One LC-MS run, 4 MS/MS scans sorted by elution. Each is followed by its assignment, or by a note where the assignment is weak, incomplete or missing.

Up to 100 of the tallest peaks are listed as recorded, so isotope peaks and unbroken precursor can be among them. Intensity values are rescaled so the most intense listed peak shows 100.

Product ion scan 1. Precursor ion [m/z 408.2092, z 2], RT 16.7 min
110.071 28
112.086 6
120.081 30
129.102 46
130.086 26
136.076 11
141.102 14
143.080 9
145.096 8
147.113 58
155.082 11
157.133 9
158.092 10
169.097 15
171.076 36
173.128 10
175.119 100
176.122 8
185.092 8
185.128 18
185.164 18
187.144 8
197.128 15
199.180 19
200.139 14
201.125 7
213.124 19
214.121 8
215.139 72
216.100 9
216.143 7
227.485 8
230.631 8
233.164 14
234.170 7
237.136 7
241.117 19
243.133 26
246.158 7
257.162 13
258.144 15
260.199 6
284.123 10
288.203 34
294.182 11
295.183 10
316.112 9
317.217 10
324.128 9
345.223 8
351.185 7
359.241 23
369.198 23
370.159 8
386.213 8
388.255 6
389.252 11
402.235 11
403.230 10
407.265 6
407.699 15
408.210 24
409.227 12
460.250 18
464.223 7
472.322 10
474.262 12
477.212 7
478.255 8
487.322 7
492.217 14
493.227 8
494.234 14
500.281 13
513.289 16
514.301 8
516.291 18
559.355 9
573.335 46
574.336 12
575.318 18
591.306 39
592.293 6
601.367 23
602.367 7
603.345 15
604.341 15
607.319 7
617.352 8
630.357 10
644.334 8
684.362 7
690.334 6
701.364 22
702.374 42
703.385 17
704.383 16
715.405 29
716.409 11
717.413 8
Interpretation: [+26.0157]-VDEEGLK
Est. probability: 40%
Other possibilities: anything else 60%
Peak annotations: y1-H2O at 129.102; y1-NH3 at 130.086; y1 at 147.113; a2 at 213.124; b2 at 241.117; y2 at 260.199; y3 at 317.217; b3 at 370.159; prec(2+) at 408.210; y6 at 690.334

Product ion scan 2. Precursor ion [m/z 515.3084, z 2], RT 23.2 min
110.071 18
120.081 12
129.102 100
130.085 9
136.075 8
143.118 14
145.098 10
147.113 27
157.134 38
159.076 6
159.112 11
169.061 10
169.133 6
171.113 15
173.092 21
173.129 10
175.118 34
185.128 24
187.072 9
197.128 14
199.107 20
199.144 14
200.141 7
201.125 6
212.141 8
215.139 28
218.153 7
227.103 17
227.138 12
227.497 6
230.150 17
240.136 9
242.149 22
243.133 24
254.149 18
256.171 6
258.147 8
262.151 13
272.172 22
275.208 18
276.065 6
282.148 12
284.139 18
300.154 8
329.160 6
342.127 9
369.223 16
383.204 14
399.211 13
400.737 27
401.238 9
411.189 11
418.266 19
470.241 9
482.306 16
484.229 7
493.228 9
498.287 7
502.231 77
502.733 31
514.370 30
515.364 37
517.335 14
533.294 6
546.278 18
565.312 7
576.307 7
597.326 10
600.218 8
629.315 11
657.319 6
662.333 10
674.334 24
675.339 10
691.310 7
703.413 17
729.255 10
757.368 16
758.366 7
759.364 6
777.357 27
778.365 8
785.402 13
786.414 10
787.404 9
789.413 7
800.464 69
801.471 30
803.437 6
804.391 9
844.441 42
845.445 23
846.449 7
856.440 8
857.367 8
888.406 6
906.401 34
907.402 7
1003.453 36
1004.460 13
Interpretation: TKPWVSLAK
Est. probability: 99%
Bond coverage: 6 of 8
Peptide ends: one end was not made by the enzyme
Residues the ladder does not order: T1-K2, S6-L7
Peak annotations: y1-H2O at 129.102; y1-NH3 at 130.085; y1 at 147.113; y2-H2O at 200.141; y2-NH3 at 201.125; b2-H2O at 212.141; y2 at 218.153; b2 at 230.150; y7(2+) at 400.737; y7(2+) isotope at 401.238; y4 at 418.266; y5 at 517.335; y6 at 703.413; y7 at 800.464; y7 isotope at 801.471

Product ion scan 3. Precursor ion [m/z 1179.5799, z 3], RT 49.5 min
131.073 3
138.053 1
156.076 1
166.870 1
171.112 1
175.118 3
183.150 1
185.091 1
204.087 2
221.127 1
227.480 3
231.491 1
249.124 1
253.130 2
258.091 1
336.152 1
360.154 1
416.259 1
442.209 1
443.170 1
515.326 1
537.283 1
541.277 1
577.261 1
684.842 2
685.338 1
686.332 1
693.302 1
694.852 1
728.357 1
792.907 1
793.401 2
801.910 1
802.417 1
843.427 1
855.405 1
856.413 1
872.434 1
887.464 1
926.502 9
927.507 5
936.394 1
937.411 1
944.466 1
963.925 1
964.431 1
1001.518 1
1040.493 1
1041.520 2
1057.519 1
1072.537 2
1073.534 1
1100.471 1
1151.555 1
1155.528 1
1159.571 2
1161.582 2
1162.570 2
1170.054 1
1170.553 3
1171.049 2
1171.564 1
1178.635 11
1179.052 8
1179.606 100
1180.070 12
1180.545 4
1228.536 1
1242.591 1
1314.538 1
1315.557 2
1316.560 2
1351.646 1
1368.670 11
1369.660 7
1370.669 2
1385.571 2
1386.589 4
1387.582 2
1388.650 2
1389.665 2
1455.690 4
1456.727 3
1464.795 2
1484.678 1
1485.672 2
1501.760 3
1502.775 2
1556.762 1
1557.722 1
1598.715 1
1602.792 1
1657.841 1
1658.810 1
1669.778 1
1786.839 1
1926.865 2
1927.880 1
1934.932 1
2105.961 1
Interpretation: KGTLGAMDLGGASTQITFETTSPTEDPANEVQLR isolated at M+1
Est. probability: 99%
Bond coverage: 19 of 33
Residues the ladder does not order: K1-L9, T14-Q15, E19-T20, P23-T24, P27-A28, N29-E30, Q32-L33
Peak annotations: int(LG) at 171.112; y1 at 175.118; int(SP) at 185.091; int(TF-CO) at 221.127; int(TF) at 249.124; y3 at 416.259; y4 at 515.326; y12(2+) at 684.842; y12(2+) isotope at 685.338; b15-NH3(2+) at 686.332; b15(2+) at 694.852; y13(2+) at 728.357; b17-H2O(2+) at 792.907; b17-NH3(2+) at 793.401; b17(2+) at 801.910; b17(2+) isotope at 802.417; b9 at 887.464; y8 at 926.502; y8 isotope at 927.507; b10 at 944.466; b11 at 1001.518; y9 at 1041.520; b12 at 1072.537; b12 isotope at 1073.534; b13 at 1159.571; y10 at 1170.553; y10 isotope at 1171.564; b14-H2O at 1242.591; y12-NH3 at 1351.646; y12 at 1368.670; b28(2+) at 1389.665; y13 at 1455.690; b16 at 1501.760; b16 isotope at 1502.775; y14 at 1556.762; b17 at 1602.792; y16 at 1786.839

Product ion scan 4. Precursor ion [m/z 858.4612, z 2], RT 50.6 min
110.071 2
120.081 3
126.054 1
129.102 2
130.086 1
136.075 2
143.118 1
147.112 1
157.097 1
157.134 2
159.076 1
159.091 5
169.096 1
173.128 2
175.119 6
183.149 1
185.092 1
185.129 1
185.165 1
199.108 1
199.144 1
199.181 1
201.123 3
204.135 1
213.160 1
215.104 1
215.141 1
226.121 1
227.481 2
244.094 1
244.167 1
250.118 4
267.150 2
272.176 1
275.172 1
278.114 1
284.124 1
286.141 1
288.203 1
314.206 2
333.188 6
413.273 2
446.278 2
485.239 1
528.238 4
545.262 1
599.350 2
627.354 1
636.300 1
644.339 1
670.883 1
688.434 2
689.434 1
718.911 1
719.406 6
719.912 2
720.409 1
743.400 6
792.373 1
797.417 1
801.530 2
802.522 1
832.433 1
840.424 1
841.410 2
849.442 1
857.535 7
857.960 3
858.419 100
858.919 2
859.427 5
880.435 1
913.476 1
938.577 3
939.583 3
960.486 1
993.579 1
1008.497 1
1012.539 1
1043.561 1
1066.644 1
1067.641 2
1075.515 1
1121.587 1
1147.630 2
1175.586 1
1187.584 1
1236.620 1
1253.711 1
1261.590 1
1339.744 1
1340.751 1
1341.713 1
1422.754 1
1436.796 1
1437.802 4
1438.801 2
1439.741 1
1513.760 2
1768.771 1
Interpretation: NYPSWQHITLSVLR isolated at M+2
Est. probability: 99%
Bond coverage: 8 of 13
Residues the ladder does not order: N1-Y2, S4-W5, T9-V12
Peak annotations: immonium H at 110.071; immonium Y at 136.075; immonium W at 159.091; y1 at 175.119; a2 at 250.118; b2 at 278.114; y2 at 288.203; int(LSVL) at 413.273; y6 at 688.434; y6 isotope at 689.434; y12(2+) at 718.911; y12(2+) isotope at 719.406; y12(2+) 2nd isotope at 719.912; y12(2+) 3rd isotope at 720.409; y7 at 801.530; y8 at 938.577; y8 isotope at 939.583; y9 at 1066.644; y9 isotope at 1067.641; y11 at 1339.744; y11 isotope at 1340.751; y12 at 1436.796; y12 isotope at 1437.802; y12 2nd isotope at 1438.801

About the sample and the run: Sampled organism(s): Bos taurus. Recorded for this sample: strain: Holstein; material: rumen epithelium. The sample was digested using trypsin. Instrument and fragmentation method: Q Exactive HF, HCD.